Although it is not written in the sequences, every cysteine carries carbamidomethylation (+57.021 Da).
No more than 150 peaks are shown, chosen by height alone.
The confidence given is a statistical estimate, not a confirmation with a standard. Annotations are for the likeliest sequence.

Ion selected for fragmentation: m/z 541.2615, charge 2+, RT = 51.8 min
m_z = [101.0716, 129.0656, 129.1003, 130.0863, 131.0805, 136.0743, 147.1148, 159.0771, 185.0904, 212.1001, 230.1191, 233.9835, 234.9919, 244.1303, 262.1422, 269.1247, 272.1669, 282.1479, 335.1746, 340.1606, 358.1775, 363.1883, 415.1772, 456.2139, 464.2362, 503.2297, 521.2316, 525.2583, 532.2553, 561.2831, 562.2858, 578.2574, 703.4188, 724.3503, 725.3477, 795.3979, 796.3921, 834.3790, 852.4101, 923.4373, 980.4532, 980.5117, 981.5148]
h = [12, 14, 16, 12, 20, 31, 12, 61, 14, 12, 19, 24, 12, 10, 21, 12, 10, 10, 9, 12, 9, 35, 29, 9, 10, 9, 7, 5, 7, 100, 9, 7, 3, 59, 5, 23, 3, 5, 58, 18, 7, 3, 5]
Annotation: 101.0716 -> int GA-CO, 129.0656 -> int GA, 130.0863 -> y1-NH3, 131.0805 -> a2, 136.0743 -> imm(Y), 147.1148 -> y1, 159.0771 -> b2, 212.1001 -> b3-H2O, 244.1303 -> y2-H2O, 262.1422 -> y2, 269.1247 -> b4-H2O, 340.1606 -> b5-H2O, 358.1775 -> b5, 363.1883 -> y3, 464.2362 -> y4, 503.2297 -> b6-H2O, 521.2316 -> b6, 532.2553 -> parent-H2O 2+, 561.2831 -> y5, 562.2858 -> y5 isotope, 724.3503 -> y6, 725.3477 -> y6 isotope, 795.3979 -> y7, 852.4101 -> y8, 923.4373 -> y9, 980.4532 -> y10
Leading candidate: TGAGAYPTTDK
Confidence: confident, 99%
Other contenders: none close
Mods: none
Chemical formula: C46H72N12O18
Mass error: -0.3 ppm
Backbone bonds with an ion: 10 of 10
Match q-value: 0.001
Measured neutral mass: 1080.508 Da

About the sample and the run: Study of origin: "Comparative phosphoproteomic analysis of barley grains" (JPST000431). Recorded for this sample: organism: Hordeum vulgare; material: seed embryo; extract: phosphopeptide enrichment (HAMMOC). The peptides come from proteins digested with trypsin. Instrument used: TripleTOF 5600.